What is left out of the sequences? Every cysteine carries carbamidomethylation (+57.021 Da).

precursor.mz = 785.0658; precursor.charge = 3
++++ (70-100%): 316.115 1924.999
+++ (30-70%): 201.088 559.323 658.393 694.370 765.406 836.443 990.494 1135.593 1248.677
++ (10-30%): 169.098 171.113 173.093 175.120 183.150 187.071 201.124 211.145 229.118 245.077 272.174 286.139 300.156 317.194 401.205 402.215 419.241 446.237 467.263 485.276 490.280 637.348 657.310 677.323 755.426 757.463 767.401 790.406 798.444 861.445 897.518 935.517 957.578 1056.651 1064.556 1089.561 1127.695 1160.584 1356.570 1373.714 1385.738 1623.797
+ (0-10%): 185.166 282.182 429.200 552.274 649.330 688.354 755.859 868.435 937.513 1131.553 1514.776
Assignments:
175.120  y1 +R
419.241  y3 +PF
490.280  y4 +A
637.348  y5 +F
694.370  y6 +G
765.406  y7 +A
836.443  y8 +A
935.517  y9 +V
1064.556  y10 +E
1135.593  y11 +A
1248.677  y12 +L
1385.738  y13 +H
1514.776  y14 +E
1924.999  y18
201.088  b2 +AE
316.115  b3 +D
429.200  b4 +L
402.215  y3-17
173.093  a2
401.205  a4
169.098  int PA
171.113  int VA
183.150  int LP-28
201.124  int DL-28
211.145  int LP
229.118  int DL
245.077  int ED
282.182  int LPA
300.156  int AEV
677.323  int PAIEEH
Putative peptide: AEDLPAIEEHLAEVAAGFAPFR - 99%
Modified residues: none
Molecular formula: C107H161N27O33
Calculated monoisotopic mass: 2352.1750 Da
Error: +0.2 ppm
Backbone bonds with an ion: 16 of 21
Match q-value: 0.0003
Organism: Streptomyces rimosus
Observed mass: 2352.176 Da

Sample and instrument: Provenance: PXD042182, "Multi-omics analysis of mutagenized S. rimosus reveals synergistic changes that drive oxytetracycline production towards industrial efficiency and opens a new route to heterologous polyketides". Taxon: Streptomyces rimosus subsp. rimosus. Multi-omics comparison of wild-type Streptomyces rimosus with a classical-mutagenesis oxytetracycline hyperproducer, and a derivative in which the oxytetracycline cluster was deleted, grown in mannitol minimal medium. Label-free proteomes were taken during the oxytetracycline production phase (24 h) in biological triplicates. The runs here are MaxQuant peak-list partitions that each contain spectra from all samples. Conditions of this sample: material: cells. Proteins were subjected to digestion with trypsin. Instrument: Q Exactive HF. These are deconvoluted peaks, so an ion of higher charge, the precursor included, can appear at its 1+ m/z.